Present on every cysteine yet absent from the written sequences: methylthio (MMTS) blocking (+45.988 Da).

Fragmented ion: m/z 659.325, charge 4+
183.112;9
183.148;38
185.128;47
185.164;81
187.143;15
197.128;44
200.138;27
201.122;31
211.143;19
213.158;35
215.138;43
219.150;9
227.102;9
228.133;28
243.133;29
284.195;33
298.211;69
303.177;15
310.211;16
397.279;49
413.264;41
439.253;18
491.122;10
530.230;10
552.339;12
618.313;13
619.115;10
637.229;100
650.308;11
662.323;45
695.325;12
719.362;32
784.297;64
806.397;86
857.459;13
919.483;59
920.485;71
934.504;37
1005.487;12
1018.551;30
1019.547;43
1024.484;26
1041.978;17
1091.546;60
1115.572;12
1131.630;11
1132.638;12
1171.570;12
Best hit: LPVLEPPEQDKTIDFKFPECDK (fairly high)
Mods: only the fixed ones; Elemental formula: C119H184N26O37S2; Calculated mass: 2633.2757 Da; Intensity explained: 18%; Protein match: Protein GCN20 (GCN20, P43535); Location: 505-526; Protein's organism: Saccharomyces cerevisiae; Order not shown by the fragments: L1-P2, L4-E5, P6-D14, F15-K16, P18-K22
Fragment matches:
mz,ion
183.148,a2
211.143,b2
310.211,b3
530.230,y8²⁺
552.339,b5
637.229,y5
784.297,y6
1041.978,y17²⁺

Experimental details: Origin (species): Saccharomyces cerevisiae. Sample details: material: whole cell lysate, affinity pulldown eluate; medium: YPD; time: mid-exponential phase. Proteins were digested with trypsin. Data acquired on Q Exactive.